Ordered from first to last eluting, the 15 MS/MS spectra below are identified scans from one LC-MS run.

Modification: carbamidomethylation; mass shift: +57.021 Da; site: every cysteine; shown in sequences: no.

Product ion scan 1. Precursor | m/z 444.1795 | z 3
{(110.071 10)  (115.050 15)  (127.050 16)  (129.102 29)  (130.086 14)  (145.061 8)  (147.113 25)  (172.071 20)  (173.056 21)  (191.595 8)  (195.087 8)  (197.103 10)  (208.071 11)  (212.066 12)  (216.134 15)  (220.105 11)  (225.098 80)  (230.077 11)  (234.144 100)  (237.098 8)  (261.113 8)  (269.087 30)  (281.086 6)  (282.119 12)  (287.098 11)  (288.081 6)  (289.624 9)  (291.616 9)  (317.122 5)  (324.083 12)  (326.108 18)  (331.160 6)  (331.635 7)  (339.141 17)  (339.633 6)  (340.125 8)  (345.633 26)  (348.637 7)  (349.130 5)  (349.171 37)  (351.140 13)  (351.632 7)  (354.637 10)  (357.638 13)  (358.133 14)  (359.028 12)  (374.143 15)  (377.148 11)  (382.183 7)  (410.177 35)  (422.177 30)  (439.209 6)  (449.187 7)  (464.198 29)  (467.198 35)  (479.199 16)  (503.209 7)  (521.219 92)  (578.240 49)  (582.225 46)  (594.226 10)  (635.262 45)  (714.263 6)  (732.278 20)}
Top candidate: SHGGAGDNGGGDDSK [0.99]
Precursor error: -1.1 ppm
Protein: SPARC-like protein 1 (Sparcl1, P70663)
Ion assignments: 110.071 is imm(H), 115.050 is internal GG, 129.102 is y1-H2O, 130.086 is y1-NH3, 145.061 is internal GD-CO, 147.113 is y1, 172.071 is internal NG, 173.056 is internal GD, 195.087 is internal HG, 197.103 is a2, 216.134 is y2-H2O, 225.098 is b2, 230.077 is internal DN, 234.144 is y2, 261.113 is y5^2+, 282.119 is b3, 287.098 is internal GDN, 288.081 is internal GDD, 289.624 is y6^2+, 291.616 is b7^2+, 331.160 is y3-H2O, 339.141 is b4, 339.633 is b8-H2O^2+, 340.125 is b8-NH3^2+, 348.637 is b8^2+, 349.171 is y3, 358.133 is internal AGDN, 377.148 is b9^2+, 382.183 is a5, 410.177 is b5, 449.187 is b6-H2O, 464.198 is y4, 467.198 is b6, 503.209 is y5-H2O, 521.219 is y5, 578.240 is y6, 582.225 is b7, 635.262 is y7, 732.278 is y8-NH3

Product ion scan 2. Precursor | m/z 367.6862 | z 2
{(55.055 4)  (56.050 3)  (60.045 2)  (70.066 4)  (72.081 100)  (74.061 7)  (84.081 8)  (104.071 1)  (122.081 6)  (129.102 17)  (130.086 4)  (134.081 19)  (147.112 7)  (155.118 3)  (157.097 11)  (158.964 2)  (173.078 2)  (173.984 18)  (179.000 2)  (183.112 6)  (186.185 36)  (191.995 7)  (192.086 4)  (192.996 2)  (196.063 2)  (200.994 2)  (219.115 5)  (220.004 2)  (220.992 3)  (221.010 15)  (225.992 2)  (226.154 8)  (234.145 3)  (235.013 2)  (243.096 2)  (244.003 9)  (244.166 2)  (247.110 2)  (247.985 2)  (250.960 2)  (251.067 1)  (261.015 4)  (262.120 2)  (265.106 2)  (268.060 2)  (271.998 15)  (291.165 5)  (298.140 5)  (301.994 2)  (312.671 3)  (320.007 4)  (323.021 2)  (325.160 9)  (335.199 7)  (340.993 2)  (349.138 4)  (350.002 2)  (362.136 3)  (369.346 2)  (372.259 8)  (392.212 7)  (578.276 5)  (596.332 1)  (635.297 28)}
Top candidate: VGGETGSK [0.99]
Precursor error: -3.8 ppm
Protein: Peptidyl-glycine alpha-amidating monooxygenase (Pam, P97467)
Ion assignments: 60.045 is imm(S), 72.081 is imm(V), 74.061 is imm(T), 84.081 is imm(K-NH3), 129.102 is a2, 130.086 is y1-NH3, 147.112 is y1, 157.097 is b2, 234.145 is y2, 291.165 is y3, 392.212 is y4, 578.276 is y6, 635.297 is y7

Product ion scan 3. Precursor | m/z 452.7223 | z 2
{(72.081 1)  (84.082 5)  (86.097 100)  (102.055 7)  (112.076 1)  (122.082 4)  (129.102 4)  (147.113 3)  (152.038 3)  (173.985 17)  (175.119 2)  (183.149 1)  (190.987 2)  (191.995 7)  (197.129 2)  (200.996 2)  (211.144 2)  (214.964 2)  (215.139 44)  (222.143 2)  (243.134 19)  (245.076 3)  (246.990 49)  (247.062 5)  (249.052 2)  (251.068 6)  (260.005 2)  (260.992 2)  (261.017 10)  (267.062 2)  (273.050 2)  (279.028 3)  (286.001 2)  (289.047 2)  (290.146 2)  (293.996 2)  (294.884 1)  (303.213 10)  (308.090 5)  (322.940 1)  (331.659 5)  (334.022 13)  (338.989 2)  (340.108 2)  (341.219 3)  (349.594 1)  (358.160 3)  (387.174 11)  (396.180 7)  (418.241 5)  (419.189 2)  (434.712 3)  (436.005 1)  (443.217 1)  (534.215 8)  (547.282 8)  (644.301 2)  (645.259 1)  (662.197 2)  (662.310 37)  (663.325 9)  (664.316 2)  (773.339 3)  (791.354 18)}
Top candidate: LEDEDRK [0.99]
Precursor error: +0.3 ppm
Protein: Angiotensinogen (Agt, P11859)
Ion assignments: 84.082 is imm(K-NH3), 86.097 is imm(L/I), 102.055 is imm(E), 129.102 is y1-H2O, 147.113 is y1, 215.139 is a2, 243.134 is b2, 245.076 is internal ED, 303.213 is y2, 331.659 is y5^2+, 358.160 is b3, 387.174 is y6-H2O^2+, 396.180 is y6^2+, 418.241 is y3, 547.282 is y4, 644.301 is y5-H2O, 662.310 is y5, 773.339 is y6-H2O, 791.354 is y6

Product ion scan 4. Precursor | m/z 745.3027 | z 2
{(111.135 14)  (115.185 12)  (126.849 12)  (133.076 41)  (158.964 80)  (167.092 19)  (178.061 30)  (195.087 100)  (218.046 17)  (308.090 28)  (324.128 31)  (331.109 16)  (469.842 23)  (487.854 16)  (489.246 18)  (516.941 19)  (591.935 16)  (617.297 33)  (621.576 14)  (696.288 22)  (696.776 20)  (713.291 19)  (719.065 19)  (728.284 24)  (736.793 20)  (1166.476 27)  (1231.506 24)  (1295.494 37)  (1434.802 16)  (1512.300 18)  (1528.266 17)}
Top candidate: GHEDTM(+15.99)ADQEANR [0.90]
Precursor error: +0.6 ppm
Protein: Serum amyloid A-2 protein (Saa2, P05367)
Ion assignments: 167.092 is a2, 195.087 is b2, 324.128 is b3, 489.246 is y4, 617.297 is y5, 736.793 is prec-NH3^2+, 1166.476 is y10, 1231.506 is y11-CH4SO, 1295.494 is y11

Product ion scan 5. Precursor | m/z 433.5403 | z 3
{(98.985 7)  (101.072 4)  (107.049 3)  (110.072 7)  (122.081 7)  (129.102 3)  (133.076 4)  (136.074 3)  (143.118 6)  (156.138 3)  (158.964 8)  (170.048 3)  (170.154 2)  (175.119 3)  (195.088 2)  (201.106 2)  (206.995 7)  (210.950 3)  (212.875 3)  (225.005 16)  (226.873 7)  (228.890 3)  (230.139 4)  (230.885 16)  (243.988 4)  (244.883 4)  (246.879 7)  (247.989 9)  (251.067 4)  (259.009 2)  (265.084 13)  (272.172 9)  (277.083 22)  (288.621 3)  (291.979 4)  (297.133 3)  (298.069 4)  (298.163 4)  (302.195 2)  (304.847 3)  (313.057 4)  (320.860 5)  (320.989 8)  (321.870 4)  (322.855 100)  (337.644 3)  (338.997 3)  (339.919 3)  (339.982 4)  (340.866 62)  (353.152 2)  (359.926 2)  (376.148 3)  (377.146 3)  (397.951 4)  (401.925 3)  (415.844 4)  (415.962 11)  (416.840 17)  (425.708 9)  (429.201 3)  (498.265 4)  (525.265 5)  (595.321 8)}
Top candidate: HGPHM(+15.99)QPPEPR [0.90]
Precursor error: +0.4 ppm
Protein: ADAMTS-like protein 4 (Adamtsl4, Q80T21)
Ion assignments: 101.072 is imm(Q), 110.072 is imm(H), 175.119 is y1, 195.088 is b2, 272.172 is y2, 288.621 is b5^2+, 298.163 is y5^2+, 429.201 is b4, 498.265 is y4, 595.321 is y5

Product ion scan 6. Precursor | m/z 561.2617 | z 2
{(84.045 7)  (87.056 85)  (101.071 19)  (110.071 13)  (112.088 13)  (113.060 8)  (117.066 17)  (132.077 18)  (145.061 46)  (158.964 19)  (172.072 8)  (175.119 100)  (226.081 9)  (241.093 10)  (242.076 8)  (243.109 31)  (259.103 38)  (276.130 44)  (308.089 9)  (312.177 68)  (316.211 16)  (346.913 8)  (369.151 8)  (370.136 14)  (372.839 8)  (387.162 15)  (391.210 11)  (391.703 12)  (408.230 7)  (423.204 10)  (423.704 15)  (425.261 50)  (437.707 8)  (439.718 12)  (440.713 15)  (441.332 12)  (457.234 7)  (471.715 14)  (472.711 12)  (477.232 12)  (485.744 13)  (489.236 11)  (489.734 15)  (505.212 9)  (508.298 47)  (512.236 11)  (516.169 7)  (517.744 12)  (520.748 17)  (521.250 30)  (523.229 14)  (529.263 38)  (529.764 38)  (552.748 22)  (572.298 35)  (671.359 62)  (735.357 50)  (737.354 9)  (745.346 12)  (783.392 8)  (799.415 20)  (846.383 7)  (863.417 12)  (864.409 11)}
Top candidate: SGNQYM(+15.99)LHR [0.99]
Precursor error: +0.4 ppm
Protein: Kininogen-1 (Kng1, O08677)
Ion assignments: 84.045 is imm(Q-NH3), 87.056 is imm(N), 101.071 is imm(Q), 110.071 is imm(H), 112.088 is imm(R-NH3), 117.066 is a2, 145.061 is b2, 172.072 is internal GN, 175.119 is y1, 241.093 is b3-H2O, 242.076 is b3-NH3, 243.109 is internal NQ, 259.103 is b3, 312.177 is y2, 369.151 is b4-H2O, 370.136 is b4-NH3, 387.162 is b4, 408.230 is y3-NH3, 423.704 is y6-NH3^2+, 425.261 is y3, 457.234 is y7-CH4SO^2+, 485.744 is y8-CH4SO^2+, 489.236 is y7^2+, 508.298 is y4-CH4SO, 517.744 is y8^2+, 529.263 is prec-CH4SO^2+, 529.764 is prec-CH4SO^2+ M+1, 552.748 is prec-NH3^2+, 572.298 is y4, 671.359 is y5-CH4SO, 735.357 is y5, 799.415 is y6-CH4SO, 863.417 is y6

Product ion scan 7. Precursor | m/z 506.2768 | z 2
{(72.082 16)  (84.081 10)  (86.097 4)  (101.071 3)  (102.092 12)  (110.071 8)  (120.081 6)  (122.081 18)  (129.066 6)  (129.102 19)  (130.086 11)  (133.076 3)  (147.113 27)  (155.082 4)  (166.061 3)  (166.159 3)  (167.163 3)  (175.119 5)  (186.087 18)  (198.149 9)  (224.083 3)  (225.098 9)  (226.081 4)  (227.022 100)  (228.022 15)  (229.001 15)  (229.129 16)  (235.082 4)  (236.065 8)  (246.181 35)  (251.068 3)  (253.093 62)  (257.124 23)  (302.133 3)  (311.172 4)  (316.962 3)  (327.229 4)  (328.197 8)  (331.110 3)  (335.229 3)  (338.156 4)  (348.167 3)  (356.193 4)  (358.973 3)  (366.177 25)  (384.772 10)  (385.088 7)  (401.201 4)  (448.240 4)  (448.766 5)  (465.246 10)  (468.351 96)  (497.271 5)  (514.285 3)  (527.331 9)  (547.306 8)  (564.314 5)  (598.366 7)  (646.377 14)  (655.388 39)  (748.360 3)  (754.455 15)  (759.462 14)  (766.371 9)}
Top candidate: DHLVVSDVK [0.99]
Precursor error: -0.6 ppm
Protein: Neuronal cell adhesion molecule (Nrcam, Q810U4)
Ion assignments: 72.082 is imm(V), 84.081 is imm(K-NH3), 86.097 is imm(L/I), 110.071 is imm(H), 129.102 is y1-H2O, 130.086 is y1-NH3, 147.113 is y1, 225.098 is a2, 235.082 is b2-H2O, 246.181 is y2, 253.093 is b2, 302.133 is internal VSD, 348.167 is b3-H2O, 366.177 is b3, 401.201 is internal VVSD, 448.240 is y4, 448.766 is y8^2+, 465.246 is b4, 497.271 is prec-H2O^2+, 547.306 is y5, 564.314 is b5, 646.377 is y6, 748.360 is b7-H2O, 759.462 is y7, 766.371 is b7

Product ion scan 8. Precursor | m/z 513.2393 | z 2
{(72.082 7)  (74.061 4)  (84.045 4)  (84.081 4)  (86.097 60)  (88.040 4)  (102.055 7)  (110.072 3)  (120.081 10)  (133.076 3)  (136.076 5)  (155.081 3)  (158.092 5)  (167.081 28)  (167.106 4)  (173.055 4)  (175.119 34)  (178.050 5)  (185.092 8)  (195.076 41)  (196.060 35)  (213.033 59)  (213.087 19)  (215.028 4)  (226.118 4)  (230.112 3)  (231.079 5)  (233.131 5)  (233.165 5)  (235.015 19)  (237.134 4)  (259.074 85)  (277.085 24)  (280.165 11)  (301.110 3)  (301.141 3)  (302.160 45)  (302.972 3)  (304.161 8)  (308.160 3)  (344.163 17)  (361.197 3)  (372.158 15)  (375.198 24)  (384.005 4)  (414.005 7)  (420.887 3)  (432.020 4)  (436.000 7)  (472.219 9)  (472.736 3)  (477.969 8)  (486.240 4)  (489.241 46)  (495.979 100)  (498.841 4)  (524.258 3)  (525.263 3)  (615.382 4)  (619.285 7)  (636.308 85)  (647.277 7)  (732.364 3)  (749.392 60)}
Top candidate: EM(+15.99)IFNAER [0.99]
Precursor error: -0.7 ppm
Ion assignments: 84.045 is imm(E-H2O), 86.097 is imm(L/I), 102.055 is a1, 120.081 is imm(F), 158.092 is y1-NH3, 175.119 is y1, 213.087 is b2-CH4SO, 259.074 is b2-H2O, 277.085 is b2, 304.161 is y2, 372.158 is b3-H2O, 375.198 is y3, 472.219 is y4-NH3, 489.241 is y4, 619.285 is y5-NH3, 636.308 is y5, 732.364 is y6-NH3, 749.392 is y6

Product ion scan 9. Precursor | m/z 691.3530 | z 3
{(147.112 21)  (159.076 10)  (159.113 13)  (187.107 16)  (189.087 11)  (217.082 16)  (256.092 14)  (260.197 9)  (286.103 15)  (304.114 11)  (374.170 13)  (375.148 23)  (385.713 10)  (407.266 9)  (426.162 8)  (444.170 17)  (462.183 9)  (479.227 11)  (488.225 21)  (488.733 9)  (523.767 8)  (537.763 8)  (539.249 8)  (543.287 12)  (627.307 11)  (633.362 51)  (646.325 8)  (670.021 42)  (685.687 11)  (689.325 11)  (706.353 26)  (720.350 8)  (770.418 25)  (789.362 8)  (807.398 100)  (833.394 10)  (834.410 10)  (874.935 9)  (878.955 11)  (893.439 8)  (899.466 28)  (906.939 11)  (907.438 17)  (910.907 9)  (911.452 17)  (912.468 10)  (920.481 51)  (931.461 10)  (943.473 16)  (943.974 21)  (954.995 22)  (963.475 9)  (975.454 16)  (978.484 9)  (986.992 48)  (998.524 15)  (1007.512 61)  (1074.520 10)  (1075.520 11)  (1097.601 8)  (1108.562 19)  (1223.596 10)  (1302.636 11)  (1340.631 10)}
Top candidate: VSEARPSTM(+15.99)VVEHPEFLK [0.99]
Precursor error: -1.8 ppm
Protein: Gelsolin (Gsn, P13020)
Ion assignments: 147.112 is y1, 159.113 is a2, 187.107 is b2, 260.197 is y2, 374.170 is internal PEF, 385.713 is y6^2+, 407.266 is y3, 479.227 is b9-H2O^2+, 488.225 is b9^2+, 537.763 is b10^2+, 543.287 is b5, 633.362 is y5, 670.021 is prec-CH4SO^3+, 685.687 is prec-NH3^3+, 720.350 is b13^2+, 770.418 is y6, 833.394 is b15^2+, 878.955 is y15^2+, 899.466 is y7, 906.939 is b16^2+, 907.438 is b16^2+ M+1, 911.452 is b9-CH4SO, 943.473 is y16^2+, 943.974 is y16^2+ M+1, 954.995 is y17-CH4SO^2+, 963.475 is b17^2+, 975.454 is b9, 978.484 is y17-NH3^2+, 986.992 is y17^2+, 998.524 is y8, 1074.520 is b10, 1075.520 is b10 M+1, 1097.601 is y9, 1302.636 is b12

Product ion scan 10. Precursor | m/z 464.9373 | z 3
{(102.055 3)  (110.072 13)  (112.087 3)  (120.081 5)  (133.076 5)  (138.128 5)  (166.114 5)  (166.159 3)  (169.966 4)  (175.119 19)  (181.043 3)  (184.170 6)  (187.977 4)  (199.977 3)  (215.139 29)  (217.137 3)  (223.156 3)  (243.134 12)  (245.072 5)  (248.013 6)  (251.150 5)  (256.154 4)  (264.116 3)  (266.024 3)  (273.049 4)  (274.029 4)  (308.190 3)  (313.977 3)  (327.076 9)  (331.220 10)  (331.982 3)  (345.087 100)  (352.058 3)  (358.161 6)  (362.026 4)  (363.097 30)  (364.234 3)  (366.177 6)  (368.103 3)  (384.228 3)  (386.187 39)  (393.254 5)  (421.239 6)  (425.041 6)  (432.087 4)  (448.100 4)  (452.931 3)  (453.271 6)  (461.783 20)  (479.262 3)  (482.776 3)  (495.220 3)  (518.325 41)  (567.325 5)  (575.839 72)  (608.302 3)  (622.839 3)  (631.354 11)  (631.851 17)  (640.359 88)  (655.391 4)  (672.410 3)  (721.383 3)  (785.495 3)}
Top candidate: IEDLHLLVERR [0.99]
Precursor error: +1.1 ppm
Protein: Autotaxin (Enpp2, Q9R1E6)
Ion assignments: 102.055 is imm(E), 110.072 is imm(H), 112.087 is imm(R-NH3), 166.114 is y2^2+, 175.119 is y1, 215.139 is a2, 223.156 is internal LH-CO, 243.134 is b2, 251.150 is internal LH, 331.220 is y2, 358.161 is b3, 364.234 is internal LHL, 366.177 is internal DLH, 384.228 is y9^3+, 393.254 is y6^2+, 453.271 is y7-NH3^2+, 461.783 is y7^2+, 479.262 is internal DLHL, 495.220 is internal EDLH, 518.325 is y8^2+, 567.325 is y9-NH3^2+, 575.839 is y9^2+, 608.302 is b5, 631.354 is y10-H2O^2+, 631.851 is y10-NH3^2+, 640.359 is y10^2+, 655.391 is y5-NH3, 672.410 is y5, 721.383 is b6, 785.495 is y6

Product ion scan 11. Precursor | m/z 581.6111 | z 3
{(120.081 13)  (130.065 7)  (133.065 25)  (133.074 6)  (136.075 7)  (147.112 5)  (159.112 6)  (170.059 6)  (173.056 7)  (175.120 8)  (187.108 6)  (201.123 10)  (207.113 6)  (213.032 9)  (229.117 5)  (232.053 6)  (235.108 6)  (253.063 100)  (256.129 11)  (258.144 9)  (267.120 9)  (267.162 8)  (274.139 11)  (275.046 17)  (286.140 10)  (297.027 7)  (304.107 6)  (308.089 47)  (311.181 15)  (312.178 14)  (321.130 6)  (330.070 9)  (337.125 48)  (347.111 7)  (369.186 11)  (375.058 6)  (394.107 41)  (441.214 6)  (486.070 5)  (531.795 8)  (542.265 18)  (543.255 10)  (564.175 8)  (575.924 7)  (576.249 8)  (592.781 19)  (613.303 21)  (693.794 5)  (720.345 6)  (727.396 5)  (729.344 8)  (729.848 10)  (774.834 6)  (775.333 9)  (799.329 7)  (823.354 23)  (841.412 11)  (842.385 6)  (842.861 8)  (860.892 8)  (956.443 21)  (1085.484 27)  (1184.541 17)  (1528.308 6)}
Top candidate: DGLSSVVEDDLATEHR [0.99]
Precursor error: -0.2 ppm
Protein: Extracellular serine/threonine protein kinase FAM20C (Fam20c, Q5MJS3)
Ion assignments: 173.056 is b2, 175.120 is y1, 256.129 is internal SSV-H2O, 258.144 is a3, 274.139 is internal SSV, 286.140 is b3, 312.178 is y2, 441.214 is y3, 542.265 is y4, 543.255 is y9^2+, 592.781 is y10^2+, 613.303 is y5, 720.345 is y13-H2O^2+, 729.344 is y13^2+, 729.848 is y13^2+ M+1, 841.412 is y7, 956.443 is y8, 1085.484 is y9, 1184.541 is y10

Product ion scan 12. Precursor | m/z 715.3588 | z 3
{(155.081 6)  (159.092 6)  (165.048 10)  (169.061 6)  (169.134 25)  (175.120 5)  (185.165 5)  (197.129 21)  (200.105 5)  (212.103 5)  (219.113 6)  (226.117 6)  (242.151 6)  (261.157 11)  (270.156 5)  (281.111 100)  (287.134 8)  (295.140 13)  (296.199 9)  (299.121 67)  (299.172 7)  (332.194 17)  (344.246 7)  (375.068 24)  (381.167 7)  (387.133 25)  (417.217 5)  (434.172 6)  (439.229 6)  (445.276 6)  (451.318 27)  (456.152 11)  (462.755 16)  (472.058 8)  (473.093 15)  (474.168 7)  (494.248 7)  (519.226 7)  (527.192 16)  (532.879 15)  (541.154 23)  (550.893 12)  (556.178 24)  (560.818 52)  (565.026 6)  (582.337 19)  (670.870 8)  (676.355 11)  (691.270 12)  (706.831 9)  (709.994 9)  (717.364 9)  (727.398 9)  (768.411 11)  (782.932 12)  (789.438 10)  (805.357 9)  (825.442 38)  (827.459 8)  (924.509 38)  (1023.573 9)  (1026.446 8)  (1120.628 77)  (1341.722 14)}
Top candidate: EGAM(+15.99)SAQLGYPVVGWHIANK [0.99]
Precursor error: +1.2 ppm
Ion assignments: 159.092 is imm(W), 169.061 is b2-H2O, 261.157 is y2, 287.134 is internal SAQ, 296.199 is internal PVV, 299.172 is internal QLG, 332.194 is y3, 381.167 is internal GWH, 387.133 is b4-H2O, 417.217 is internal GYPV, 434.172 is internal M(+15.99)SAQ, 445.276 is y4, 462.755 is y8^2+, 474.168 is b5-H2O, 494.248 is internal GWHI, 560.818 is y10^2+, 582.337 is y5, 670.870 is y12^2+, 676.355 is internal PVVGWH, 691.270 is b7, 727.398 is y13^2+, 768.411 is y6, 782.932 is y14-NH3^2+, 825.442 is y7, 924.509 is y8, 1023.573 is y9, 1120.628 is y10

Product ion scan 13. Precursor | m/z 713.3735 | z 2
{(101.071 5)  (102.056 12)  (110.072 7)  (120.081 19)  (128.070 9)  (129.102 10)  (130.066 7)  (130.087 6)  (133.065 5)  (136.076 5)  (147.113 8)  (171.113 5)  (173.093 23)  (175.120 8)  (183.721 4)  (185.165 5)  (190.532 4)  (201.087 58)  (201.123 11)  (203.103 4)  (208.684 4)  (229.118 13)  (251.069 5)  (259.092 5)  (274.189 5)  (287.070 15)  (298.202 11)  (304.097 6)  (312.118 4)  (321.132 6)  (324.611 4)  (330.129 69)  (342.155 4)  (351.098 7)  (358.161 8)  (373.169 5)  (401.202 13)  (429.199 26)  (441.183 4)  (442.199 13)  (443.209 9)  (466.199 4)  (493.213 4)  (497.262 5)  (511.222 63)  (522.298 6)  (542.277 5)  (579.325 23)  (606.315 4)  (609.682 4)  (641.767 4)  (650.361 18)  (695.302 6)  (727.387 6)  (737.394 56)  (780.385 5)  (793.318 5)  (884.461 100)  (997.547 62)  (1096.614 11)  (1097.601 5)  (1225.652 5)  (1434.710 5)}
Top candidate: AEEVLFSAGTFVR [0.99]
Precursor error: +1.7 ppm
Protein: Retinoic acid receptor responder protein 2 (Rarres2, Q9DD06)
Ion assignments: 102.056 is imm(E), 120.081 is imm(F), 173.093 is a2, 175.120 is y1, 201.087 is b2, 201.123 is internal EV-CO, 229.118 is internal EV, 259.092 is internal EE, 274.189 is y2, 312.118 is b3-H2O, 330.129 is b3, 358.161 is internal EEV, 401.202 is a4, 429.199 is b4, 522.298 is y4, 542.277 is b5, 579.325 is y5, 650.361 is y6, 737.394 is y7, 884.461 is y8, 997.547 is y9, 1096.614 is y10, 1225.652 is y11

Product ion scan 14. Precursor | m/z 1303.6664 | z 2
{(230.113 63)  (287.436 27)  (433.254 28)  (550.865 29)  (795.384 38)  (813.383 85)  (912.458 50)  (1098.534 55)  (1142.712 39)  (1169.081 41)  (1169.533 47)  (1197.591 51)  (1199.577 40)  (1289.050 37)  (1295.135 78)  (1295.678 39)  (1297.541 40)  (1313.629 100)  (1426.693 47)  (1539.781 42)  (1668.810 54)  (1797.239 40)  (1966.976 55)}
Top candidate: VLGPDSAANLELINTWVAENTNHK [0.90]
Precursor error: +1.8 ppm
Protein: Plasma protease C1 inhibitor (Serping1, P97290)
Ion assignments: 230.113 is internal SAA, 795.384 is y7-H2O, 813.383 is y7, 912.458 is y8, 1098.534 is y9, 1169.081 is y21^2+, 1197.591 is y22^2+, 1199.577 is y10, 1295.135 is prec-NH3^2+, 1313.629 is y11, 1426.693 is y12, 1539.781 is y13, 1668.810 is y14, 1966.976 is y17

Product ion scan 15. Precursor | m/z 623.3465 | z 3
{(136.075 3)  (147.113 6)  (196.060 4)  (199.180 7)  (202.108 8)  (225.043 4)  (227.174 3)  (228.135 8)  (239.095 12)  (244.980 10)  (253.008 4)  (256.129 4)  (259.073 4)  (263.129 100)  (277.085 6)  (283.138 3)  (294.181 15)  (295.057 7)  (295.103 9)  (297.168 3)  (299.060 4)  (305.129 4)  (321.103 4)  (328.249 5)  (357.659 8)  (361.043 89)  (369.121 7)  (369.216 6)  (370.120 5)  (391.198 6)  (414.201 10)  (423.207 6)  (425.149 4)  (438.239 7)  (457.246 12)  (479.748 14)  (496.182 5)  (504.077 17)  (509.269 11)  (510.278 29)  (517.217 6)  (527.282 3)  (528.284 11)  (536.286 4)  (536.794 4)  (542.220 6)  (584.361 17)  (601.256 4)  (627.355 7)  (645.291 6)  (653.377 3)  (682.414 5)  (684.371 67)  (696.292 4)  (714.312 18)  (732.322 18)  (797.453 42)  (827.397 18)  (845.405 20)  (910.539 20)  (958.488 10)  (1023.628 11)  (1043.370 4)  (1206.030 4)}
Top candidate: EM(+15.99)PSALSILLLGVAYFK [0.99]
Precursor error: +0.6 ppm
Protein: Pigment epithelium-derived factor (Serpinf1, P97298)
Ion assignments: 136.075 is imm(Y), 147.113 is y1, 228.135 is internal GVA, 256.129 is y4-NH3^2+, 259.073 is b2-H2O, 277.085 is b2, 294.181 is y2, 391.198 is internal GVAY, 457.246 is y3, 528.284 is y4, 627.355 is y5, 645.291 is b6, 684.371 is y6, 714.312 is b7-H2O, 732.322 is b7, 797.453 is y7, 827.397 is b8-H2O, 845.405 is b8, 910.539 is y8, 958.488 is b9, 1023.628 is y9

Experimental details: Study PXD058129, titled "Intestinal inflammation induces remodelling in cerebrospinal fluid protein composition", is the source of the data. Species sampled: Mus musculus. CSF (20 µL) enriched with PreOmics ENRICH-iST kit, trypsin digestion, desalting; EASY-nLC 1000 C18 column, 100 min gradient, Q Exactive data-dependent acquisition, label-free. Conditions of this sample: material: cerebrospinal fluid; extract: ENRICH-iST bead enrichment. Digestion was done with trypsin. Run on Q Exactive.